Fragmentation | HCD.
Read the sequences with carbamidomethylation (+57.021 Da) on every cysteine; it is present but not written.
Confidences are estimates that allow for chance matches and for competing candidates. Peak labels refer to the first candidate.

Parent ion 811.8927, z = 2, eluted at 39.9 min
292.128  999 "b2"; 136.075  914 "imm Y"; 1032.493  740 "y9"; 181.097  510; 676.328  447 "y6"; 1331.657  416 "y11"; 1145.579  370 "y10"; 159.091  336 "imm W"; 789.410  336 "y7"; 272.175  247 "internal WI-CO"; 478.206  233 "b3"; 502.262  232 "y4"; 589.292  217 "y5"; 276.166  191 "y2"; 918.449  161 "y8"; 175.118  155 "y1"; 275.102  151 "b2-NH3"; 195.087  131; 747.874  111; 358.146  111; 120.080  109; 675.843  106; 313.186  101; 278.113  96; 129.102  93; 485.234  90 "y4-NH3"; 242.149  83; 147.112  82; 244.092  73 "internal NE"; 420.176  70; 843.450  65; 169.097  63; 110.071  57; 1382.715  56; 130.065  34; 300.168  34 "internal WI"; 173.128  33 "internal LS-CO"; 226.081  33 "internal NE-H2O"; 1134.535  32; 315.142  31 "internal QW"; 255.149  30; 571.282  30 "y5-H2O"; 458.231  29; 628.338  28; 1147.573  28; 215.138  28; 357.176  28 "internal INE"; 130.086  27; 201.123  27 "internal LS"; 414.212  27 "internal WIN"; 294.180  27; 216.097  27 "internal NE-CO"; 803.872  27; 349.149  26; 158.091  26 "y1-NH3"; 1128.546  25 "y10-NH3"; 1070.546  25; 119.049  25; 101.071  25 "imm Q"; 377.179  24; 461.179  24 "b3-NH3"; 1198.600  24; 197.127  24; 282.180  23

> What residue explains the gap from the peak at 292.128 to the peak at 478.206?
The step is 186.078; tryptophan (W) has residue mass 186.079 and matches it.

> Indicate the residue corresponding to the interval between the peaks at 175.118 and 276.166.
A difference of 101.048 is observed; it matches threonine (T), residue mass 101.048.

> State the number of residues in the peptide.
13 residues.

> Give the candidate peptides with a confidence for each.
YQWINELSSPETR (99%)
Probably mixed in: IQALEAELQAVSHSK (2+, m/z 812.44): y1 (147.112), b2 (242.149), b3 (313.186), y6 (628.338), y11 (1198.600), y13 (1382.715)